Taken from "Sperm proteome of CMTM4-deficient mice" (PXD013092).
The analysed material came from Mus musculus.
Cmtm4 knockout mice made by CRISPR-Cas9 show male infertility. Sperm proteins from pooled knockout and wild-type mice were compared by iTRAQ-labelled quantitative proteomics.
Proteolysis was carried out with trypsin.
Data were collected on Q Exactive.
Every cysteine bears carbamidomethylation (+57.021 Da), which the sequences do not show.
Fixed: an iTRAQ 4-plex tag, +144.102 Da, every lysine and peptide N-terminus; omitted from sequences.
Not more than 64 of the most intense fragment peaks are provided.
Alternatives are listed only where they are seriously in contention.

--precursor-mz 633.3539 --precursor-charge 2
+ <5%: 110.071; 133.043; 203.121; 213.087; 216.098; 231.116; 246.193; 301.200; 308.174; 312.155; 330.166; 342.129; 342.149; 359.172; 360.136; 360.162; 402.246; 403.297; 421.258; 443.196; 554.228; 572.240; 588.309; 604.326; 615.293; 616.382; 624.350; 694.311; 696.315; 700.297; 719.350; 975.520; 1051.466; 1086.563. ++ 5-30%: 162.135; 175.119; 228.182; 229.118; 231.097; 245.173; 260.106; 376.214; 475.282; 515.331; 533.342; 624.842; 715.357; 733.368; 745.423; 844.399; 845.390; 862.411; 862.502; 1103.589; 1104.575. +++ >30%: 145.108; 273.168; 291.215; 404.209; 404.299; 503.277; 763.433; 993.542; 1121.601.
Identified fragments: 291.215 (y1+ +K) | 404.299 (y2+ +L) | 533.342 (y3+ +E) | 763.433 (y5+ +ET) | 862.502 (y6+ +V) | 993.542 (y7+ +M) | 273.168 (b1+ +Q) | 404.209 (b2+ +M) | 503.277 (b3+ +V) | 733.368 (b5+ +ET) | 862.411 (b6+ +E) | 515.331 (y3-H2O+) | 616.382 (y4-H2O+) | 745.423 (y5-H2O+) | 615.293 (b4-NH3+) | 715.357 (b5-H2O+) | 844.399 (b6-H2O+) | 845.390 (b6-NH3+) | 245.173 (a1+) | 376.214 (a2+) | 475.282 (a3+) | 624.350 (precursor-H2O++) | 624.842 (precursor-NH3++) | 203.121 (int MV-CO) | 213.087 (int ET-H2O) | 229.118 (int VE) | 231.097 (int ET) | 231.116 (int MV) | 312.155 (int VET-H2O) | 330.166 (int VET) | 342.149 (int MVE-H2O) | 360.162 (int MVE) | 145.108 (tag ion)
Call: QMVETELK
Conf.: very high, 99%
Molecular formula: C49[13C]6H96N12[15N]2O17S
Share of listed intensity explained: 78%
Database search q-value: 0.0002
Protein match: 14-3-3 protein epsilon (Ywhae, P62259)
Location: 87-94
Organism: Mus musculus
Precursor neutral mass: 1264.693 Da
Order not shown by the fragments: E4-T5